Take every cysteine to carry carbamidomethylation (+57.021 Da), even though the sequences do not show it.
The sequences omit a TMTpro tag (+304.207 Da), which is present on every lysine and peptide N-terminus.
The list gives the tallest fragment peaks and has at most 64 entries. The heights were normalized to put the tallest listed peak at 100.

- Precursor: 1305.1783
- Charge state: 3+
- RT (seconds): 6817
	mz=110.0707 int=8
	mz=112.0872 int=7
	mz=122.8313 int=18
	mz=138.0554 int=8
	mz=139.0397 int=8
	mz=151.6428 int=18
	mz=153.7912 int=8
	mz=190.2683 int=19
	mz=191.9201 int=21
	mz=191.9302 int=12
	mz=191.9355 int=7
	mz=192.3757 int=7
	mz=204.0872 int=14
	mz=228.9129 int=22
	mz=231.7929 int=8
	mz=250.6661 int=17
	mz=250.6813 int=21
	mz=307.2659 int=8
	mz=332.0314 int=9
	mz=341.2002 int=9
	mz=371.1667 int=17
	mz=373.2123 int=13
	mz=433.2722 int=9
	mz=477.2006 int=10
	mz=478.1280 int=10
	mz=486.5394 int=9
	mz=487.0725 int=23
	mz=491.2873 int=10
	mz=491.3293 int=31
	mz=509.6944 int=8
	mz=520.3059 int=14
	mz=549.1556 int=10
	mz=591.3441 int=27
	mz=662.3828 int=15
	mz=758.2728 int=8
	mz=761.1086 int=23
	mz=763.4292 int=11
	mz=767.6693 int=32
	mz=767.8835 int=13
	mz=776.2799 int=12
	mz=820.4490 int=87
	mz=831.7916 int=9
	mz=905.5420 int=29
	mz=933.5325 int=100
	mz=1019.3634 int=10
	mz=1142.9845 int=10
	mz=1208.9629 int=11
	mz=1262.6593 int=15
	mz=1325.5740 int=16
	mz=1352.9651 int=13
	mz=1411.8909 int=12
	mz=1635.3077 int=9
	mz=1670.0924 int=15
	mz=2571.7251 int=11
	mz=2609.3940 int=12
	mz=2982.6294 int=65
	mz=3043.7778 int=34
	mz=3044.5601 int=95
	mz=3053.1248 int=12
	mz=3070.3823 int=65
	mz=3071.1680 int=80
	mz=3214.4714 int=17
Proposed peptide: GASAATGIPLES(+79.97)DEDS(+79.97)NDNDNDLENENCMHTN
Posterior probability: 90%
Share of listed intensity explained: 28%
Backbone bonds with an ion: 10 of 31
Measured neutral mass: 3912.513 Da
Residues the ladder does not order: G1-A2, P9-E24, N25-E26, N27-M29, H30-N32
Fragment ions: y3 at 371.1667; y6 at 776.2799; y8 at 1019.3634; b2 at 433.2722; b3 at 520.3059; b4 at 591.3441; b5 at 662.3828; b6 at 763.4292; b7 at 820.4490; b8 at 933.5325; y6-H2O at 758.2728; y26-H3PO4 at 3053.1248; a8 at 905.5420; immonium H at 110.0707

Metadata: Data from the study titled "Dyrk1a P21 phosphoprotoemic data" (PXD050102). This one is from Mus musculus. Experimental condition: material: whole brain; time: postnatal day 21; extract: phosphopeptide immunoaffinity enrichment. Proteins were subjected to digestion with trypsin. Instrument: Orbitrap Fusion; fragmentation: HCD.